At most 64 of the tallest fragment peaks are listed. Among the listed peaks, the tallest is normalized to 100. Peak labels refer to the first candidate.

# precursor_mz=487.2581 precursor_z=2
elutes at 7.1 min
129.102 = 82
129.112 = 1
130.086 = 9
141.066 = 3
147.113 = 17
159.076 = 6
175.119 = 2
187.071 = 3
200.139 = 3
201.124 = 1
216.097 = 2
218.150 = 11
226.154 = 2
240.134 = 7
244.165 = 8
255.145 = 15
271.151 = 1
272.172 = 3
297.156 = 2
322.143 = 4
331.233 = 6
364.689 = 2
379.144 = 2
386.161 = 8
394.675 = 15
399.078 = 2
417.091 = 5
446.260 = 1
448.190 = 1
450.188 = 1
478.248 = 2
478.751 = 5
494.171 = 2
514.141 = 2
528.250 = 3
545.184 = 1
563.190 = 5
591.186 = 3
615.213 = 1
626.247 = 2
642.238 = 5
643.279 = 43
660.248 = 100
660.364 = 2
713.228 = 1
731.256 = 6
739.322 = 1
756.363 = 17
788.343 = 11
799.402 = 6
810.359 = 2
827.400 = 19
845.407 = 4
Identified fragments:
147.113  y1 +K
218.150  y2 +A
331.233  y3 +I
446.260  y4 +D
271.151  b2 +NR
528.250  b4 +QE
643.279  b5 +D
322.143  b5++
756.363  b6 +I
827.400  b7 +A
129.102  y1-H2O
130.086  y1-NH3
200.139  y2-H2O
201.124  y2-NH3
626.247  b5-NH3
799.402  a7
478.248  precursor-H2O++
129.112  immonium R
Candidates:
* NRQEDIAK (99%)
Mods: none | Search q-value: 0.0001 | Protein: Vitamin B12-dependent ribonucleotide reductase (Amuc_1970, B2UNR7) | Position in protein: 304-311 | Species: Akkermansia muciniphila | Measured neutral mass: 972.502 Da

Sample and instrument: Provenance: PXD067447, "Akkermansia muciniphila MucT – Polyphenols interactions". Source species: Akkermansia muciniphila ATCC BAA-835. The sample: strain: MucT (ATCC BAA-835); material: cells; medium: basal medium; treatment: vehicle control; time: 12 h. Proteins were cut into peptides with trypsin. For these measurements the instrument was Orbitrap Exploris 480 and fragmentation was done by HCD.